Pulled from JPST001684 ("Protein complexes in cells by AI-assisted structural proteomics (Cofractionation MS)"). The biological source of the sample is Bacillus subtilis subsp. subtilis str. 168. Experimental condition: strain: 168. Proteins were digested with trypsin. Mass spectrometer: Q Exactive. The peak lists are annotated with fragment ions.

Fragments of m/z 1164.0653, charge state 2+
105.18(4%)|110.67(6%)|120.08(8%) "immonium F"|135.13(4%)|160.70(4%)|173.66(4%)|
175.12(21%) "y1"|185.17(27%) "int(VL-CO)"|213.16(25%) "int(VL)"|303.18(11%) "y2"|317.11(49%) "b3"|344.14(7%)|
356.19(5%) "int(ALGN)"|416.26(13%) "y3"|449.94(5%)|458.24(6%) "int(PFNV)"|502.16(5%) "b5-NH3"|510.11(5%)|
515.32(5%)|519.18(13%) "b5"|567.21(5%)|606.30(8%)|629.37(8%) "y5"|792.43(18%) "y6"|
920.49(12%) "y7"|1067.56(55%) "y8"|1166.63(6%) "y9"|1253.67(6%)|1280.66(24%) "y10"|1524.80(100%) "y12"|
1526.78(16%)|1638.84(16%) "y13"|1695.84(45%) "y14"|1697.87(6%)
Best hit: SNDMALGNPFNVFQYNVLQR
Reliability: 99%
Lower-ranked matches: none close
Precursor mass error: -0.2 ppm
Matched intensity: 85%
Cleavages seen: 14 of 19